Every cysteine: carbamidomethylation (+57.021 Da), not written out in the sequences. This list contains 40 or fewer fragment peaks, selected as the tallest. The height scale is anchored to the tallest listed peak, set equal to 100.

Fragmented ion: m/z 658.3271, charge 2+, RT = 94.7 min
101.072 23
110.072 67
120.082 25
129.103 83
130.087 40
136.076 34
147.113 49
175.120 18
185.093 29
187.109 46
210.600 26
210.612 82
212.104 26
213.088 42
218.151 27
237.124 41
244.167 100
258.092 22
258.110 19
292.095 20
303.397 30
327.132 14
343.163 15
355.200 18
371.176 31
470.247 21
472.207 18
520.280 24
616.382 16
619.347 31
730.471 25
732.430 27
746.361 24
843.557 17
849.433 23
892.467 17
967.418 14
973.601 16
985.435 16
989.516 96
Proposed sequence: DPNPCIVFEPK
Confidence: 99%
Molecular formula: C59H90N14O18S; Intensity explained: 51%; Backbone bonds with an ion: 8 of 10; Measured neutral mass: 1314.640 Da
Ion assignments: 147.113: y1 | 244.167: y2 | 520.280: y4 | 619.347: y5 | 732.430: y6 | 892.467: y7 | 989.516: y8 | 213.088: b2 | 327.132: b3 | 129.103: y1-H2O | 130.087: y1-NH3 | 355.200: y3-H2O | 185.093: a2 | 371.176: internal PCI | 470.247: internal PCIV | 746.361: internal PCIVFE | 120.082: imm. F

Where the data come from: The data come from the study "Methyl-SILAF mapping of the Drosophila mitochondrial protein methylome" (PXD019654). Sample from Drosophila melanogaster. The enzyme used for digestion was trypsin. MS/MS fragmentation: HCD.